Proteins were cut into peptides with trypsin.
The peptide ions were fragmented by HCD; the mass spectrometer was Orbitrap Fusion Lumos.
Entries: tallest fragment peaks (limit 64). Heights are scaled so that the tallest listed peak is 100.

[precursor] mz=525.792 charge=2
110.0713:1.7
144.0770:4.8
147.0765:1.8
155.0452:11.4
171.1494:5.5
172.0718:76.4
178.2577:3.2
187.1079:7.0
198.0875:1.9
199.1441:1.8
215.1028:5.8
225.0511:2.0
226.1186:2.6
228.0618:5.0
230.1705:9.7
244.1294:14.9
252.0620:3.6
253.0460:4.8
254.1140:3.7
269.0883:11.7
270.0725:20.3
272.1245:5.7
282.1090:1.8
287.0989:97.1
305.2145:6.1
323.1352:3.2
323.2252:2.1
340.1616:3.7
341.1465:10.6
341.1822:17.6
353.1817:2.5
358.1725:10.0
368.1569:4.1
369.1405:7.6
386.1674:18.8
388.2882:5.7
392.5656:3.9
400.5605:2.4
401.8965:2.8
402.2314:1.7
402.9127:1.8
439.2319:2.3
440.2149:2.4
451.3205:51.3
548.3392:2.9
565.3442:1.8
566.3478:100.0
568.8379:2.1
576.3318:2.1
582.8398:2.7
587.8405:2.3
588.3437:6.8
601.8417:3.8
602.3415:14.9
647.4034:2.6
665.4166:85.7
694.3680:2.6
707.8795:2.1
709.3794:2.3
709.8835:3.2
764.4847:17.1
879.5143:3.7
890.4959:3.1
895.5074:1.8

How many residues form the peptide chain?
7 residues in total.

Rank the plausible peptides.
NGDVVDK(tmtpro) (high, 98%)

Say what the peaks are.
144.0770 a2
155.0452 b2-17
171.1494 int(VV-28)
172.0718 b2
187.1079 int(DV-28)
199.1441 int(VV)
215.1028 int(DV)
269.0883 b3-18
270.0725 b3-17
272.1245 int(GDV)
287.0989 b3
305.2145 whole tag
358.1725 a4
368.1569 b4-18
369.1405 b4-17
386.1674 b4
451.3205 y1
548.3392 y2-18
566.3478 y2
647.4034 y3-18
665.4166 y3
764.4847 y4
879.5143 y5

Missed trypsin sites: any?
Zero.